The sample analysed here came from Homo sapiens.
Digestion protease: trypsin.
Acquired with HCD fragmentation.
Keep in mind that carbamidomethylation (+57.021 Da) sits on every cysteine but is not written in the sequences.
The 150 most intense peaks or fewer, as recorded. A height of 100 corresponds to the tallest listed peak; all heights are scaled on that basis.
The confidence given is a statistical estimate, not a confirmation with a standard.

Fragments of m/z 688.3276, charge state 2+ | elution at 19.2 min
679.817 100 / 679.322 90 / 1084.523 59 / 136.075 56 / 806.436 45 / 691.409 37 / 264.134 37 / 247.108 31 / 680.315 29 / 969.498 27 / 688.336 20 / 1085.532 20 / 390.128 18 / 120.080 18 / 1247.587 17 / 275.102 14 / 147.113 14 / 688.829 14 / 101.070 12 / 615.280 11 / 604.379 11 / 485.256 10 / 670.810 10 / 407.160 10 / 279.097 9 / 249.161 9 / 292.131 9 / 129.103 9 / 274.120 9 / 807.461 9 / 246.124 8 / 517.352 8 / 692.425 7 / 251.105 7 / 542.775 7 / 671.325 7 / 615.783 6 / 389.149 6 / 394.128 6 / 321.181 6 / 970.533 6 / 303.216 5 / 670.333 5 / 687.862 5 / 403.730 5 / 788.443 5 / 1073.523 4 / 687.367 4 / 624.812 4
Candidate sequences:
- QYDYDSSTIRK	99%
Formula: C59H90N16O22; Calculated mass: 1374.6416 Da; Mass error: -0.7 ppm; Explained intensity: 83%; Cleavages seen: 9 of 10; Species: Homo sapiens; Residues the ladder does not order: T8-I9
Fragment ions: [(101.070, "a1"), (129.103, "y1-H2O"), (136.075, "immonium Y"), (147.113, "y1"), (251.105, "int. YD-CO"), (264.134, "a2"), (274.120, "b2-H2O"), (275.102, "b2-NH3"), (279.097, "int. YD"), (292.131, "b2"), (303.216, "y2"), (389.149, "b3-H2O"), (390.128, "b3-NH3"), (394.128, "int. DYD"), (403.730, "y7++"), (407.160, "b3"), (485.256, "y8++"), (517.352, "y4"), (542.775, "y9++"), (604.379, "y5"), (615.280, "b10++"), (615.783, "b10++ isotope"), (679.322, "p-H2O++"), (679.817, "p-NH3++"), (680.315, "p-NH3++ isotope"), (688.336, "p++"), (691.409, "y6"), (788.443, "y7-H2O"), (806.436, "y7"), (969.498, "y8"), (1084.523, "y9"), (1085.532, "y9 isotope"), (1247.587, "y10")]